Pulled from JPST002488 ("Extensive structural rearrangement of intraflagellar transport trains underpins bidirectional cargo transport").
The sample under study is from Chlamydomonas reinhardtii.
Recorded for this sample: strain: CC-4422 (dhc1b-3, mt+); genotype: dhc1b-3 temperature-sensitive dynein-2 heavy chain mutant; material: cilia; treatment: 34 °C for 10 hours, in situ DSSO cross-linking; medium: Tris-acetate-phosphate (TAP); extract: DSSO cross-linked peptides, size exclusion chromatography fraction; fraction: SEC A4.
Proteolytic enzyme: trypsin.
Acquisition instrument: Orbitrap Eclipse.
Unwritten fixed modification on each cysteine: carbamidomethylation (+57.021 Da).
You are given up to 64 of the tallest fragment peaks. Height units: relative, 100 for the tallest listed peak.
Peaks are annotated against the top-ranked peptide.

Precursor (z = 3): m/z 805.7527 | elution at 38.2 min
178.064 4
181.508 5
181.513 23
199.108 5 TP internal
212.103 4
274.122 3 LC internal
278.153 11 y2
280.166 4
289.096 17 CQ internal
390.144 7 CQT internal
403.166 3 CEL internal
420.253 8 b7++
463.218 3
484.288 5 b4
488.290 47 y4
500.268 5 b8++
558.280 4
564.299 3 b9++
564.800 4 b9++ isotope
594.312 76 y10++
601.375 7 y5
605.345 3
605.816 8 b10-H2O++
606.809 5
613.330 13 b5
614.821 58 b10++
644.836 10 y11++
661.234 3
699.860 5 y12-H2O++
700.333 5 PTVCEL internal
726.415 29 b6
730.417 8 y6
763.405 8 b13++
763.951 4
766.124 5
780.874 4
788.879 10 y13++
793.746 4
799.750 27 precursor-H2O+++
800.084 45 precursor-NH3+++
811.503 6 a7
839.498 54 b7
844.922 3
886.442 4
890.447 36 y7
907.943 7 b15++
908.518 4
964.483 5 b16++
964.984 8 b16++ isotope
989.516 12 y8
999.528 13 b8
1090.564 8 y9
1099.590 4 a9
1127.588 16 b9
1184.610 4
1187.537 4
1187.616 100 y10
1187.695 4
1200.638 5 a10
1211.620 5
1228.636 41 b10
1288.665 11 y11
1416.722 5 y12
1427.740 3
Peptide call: LRDVELLCQTPTVCELPIMK (prob. 0.99)
Modified residues: only the fixed ones | Calculated monoisotopic mass: 2414.2372 Da | From protein: Microtubule-associated protein EB1 (CHLRE_17g741200v5, Q84TR5) | Position in protein: 221-240 | Taxon: Chlamydomonas reinhardtii | Observed mass: 2414.236 Da | Residues whose order the peaks leave open: L1-V4, P17-I18, M19-K20